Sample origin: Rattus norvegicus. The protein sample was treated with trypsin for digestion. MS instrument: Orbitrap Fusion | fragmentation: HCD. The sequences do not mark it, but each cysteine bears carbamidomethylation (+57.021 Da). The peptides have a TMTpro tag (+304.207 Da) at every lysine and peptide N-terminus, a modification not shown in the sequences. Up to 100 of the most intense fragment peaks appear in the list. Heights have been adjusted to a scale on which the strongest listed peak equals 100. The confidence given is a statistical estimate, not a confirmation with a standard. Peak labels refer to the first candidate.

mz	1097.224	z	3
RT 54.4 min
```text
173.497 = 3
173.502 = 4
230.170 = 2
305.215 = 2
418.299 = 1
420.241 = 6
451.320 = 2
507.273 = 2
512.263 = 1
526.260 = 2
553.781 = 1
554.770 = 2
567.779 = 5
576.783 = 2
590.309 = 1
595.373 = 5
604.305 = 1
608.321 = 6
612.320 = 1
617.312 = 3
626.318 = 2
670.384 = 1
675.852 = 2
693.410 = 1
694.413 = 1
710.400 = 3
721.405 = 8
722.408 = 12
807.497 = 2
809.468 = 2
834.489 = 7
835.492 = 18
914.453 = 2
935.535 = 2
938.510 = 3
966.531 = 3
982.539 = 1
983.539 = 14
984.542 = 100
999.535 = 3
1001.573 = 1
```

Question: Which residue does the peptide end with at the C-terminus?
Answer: That is lysine (K).

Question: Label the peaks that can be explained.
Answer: {"whole tag": 305.22, "b1+": 418.30, "y1+": 451.32, "b6++": 526.26, "b7-H2O++": 567.78, "b7++": 576.78, "y3+": 595.37, "b8-H2O++": 617.31, "b8++": 626.32, "b3+": 670.38, "b9++": 675.85, "y4+": 710.40, "y5+": 809.47, "b5+": 914.45, "y6+": 938.51}

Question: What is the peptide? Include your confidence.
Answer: LHDEDHTVVASNNGPTFNVEVDGSK (0.99)

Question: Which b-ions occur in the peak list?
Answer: b1, b3, b5, b6, b7, b8 and b9.

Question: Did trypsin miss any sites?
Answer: It has none.

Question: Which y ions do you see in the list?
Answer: y1, y3, y4, y5 and y6.